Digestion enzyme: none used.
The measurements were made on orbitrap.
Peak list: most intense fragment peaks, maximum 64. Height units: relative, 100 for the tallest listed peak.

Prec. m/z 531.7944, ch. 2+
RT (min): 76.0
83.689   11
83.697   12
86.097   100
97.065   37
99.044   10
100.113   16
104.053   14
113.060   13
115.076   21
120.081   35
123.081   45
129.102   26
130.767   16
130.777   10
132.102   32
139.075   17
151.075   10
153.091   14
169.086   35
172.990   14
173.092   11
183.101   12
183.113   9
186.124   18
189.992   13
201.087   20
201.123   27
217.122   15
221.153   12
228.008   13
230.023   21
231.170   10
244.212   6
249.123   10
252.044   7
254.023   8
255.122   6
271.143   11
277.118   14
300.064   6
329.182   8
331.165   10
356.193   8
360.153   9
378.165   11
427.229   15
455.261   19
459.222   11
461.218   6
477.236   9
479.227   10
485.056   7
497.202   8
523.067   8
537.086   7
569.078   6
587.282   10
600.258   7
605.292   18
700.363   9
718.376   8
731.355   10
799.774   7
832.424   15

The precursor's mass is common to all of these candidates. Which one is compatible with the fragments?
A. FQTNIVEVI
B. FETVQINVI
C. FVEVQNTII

Chosen: B (FETVQINVI).

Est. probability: 99%
Ions assigned: 86.10 imm(L/I), 120.08 imm(F), 132.10 y1, 231.17 y2, 249.12 a2, 277.12 b2, 329.18 internal TVQ, 356.19 internal QIN, 360.15 b3-H2O, 378.17 b3, 455.26 internal VQIN, 459.22 b4-H2O, 477.24 b4, 587.28 b5-H2O, 605.29 b5, 700.36 b6-H2O, 718.38 b6, 832.42 b7